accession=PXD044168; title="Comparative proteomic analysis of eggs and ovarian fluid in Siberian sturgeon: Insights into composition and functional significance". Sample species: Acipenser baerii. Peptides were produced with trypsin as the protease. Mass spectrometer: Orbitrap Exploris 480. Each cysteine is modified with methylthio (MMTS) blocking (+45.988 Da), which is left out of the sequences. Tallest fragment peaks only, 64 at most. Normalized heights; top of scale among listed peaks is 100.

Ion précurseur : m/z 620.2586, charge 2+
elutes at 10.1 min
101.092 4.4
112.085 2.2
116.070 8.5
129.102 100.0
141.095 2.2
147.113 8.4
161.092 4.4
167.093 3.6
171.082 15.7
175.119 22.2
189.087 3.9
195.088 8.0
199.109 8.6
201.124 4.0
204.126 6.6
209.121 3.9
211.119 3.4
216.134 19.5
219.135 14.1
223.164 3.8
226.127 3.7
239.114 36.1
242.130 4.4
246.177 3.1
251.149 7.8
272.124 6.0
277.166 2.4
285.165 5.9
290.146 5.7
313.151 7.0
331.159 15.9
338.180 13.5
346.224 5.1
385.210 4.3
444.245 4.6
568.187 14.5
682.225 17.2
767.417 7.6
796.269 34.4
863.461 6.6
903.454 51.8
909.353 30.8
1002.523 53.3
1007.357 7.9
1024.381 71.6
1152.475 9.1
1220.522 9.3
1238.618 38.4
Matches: {"SKDLNNCEDR": "99%"}
Molecular formula: C46H78N16O20S2
Theoretical neutral mass: 1238.5020 Da
Error: +0.5 ppm
Matched intensity: 37%
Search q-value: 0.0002
Precursor neutral mass: 1238.503 Da
Residues the ladder does not order: C7-E8
Identified fragments:
  175.119 y(1)
  199.109 b(2)-NH3
  216.134 b(2)
  290.146 y(2)
  313.151 b(3)-H2O
  331.159 b(3)
  444.245 b(4)
  568.187 y(4)
  682.225 y(5)
  796.269 y(6)
  909.353 y(7)
  1007.357 y(8)-NH3
  1024.381 y(8)
  1152.475 y(9)